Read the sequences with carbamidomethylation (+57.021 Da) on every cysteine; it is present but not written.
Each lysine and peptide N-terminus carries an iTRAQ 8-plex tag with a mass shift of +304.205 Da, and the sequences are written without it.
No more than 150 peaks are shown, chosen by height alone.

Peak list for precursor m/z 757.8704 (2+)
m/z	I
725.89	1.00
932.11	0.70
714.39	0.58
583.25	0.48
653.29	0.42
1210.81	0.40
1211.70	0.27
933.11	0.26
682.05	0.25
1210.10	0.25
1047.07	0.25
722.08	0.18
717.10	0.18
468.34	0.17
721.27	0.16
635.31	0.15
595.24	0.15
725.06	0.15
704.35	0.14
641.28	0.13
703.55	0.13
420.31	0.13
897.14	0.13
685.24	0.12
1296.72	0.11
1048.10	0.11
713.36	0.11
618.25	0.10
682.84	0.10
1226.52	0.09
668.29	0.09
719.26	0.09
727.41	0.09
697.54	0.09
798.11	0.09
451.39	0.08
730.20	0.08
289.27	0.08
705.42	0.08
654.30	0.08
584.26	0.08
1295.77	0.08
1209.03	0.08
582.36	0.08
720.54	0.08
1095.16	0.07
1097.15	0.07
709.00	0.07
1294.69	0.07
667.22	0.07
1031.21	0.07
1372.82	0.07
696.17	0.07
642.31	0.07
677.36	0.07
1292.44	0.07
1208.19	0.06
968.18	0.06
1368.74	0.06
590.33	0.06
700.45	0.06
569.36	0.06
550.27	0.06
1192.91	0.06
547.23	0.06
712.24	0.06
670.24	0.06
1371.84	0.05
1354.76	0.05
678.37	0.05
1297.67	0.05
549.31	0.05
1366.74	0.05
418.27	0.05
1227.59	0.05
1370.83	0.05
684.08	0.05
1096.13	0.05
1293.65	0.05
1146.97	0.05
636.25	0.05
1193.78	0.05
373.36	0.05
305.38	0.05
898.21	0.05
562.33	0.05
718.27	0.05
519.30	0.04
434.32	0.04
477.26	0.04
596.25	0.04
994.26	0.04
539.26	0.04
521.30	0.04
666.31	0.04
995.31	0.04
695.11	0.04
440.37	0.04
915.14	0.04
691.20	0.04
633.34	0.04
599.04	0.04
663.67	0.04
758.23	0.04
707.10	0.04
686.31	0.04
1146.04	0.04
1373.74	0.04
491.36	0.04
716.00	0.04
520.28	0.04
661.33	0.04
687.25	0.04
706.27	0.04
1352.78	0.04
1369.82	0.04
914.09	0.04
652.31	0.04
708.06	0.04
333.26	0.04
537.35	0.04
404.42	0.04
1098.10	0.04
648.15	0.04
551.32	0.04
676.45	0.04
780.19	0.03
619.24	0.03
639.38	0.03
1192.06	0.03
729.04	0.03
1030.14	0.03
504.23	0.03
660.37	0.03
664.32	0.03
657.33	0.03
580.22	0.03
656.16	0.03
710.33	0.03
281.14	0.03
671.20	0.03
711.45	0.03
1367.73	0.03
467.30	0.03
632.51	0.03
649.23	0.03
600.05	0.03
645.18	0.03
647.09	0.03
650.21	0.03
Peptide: YDSQVAEENR
Conf.: 99%
Chemical formula: C56[13C]7H99N18[15N]O24
Calculated monoisotopic mass: 1513.7316 Da
Share of listed intensity explained: 20%
Backbone bonds with an ion: 6 of 9
From protein: mRNA-capping enzyme (Rngtt, A6IIL7)
Peak assignments:
618.25: y5
717.10: y6
932.11: y8
1047.07: y9
583.25: b2
798.11: b4
897.14: b5
968.18: b6
1226.52: b8
780.19: b4-H2O
584.26: b2+i
619.24: y5+i
718.27: y6+i
898.21: b5+i
933.11: y8+i
1048.10: y9+i
1227.59: b8+i

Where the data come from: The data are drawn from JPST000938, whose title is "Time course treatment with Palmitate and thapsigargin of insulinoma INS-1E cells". Taxon: Rattus rattus. Experimental condition: material: INS-1E insulinoma cells; strain: INS-1E. The protease used was trypsin. Fragmentation by CID; spectra measured on LTQ Orbitrap Velos. The fragment scans are low resolution (about ±0.5 m/z).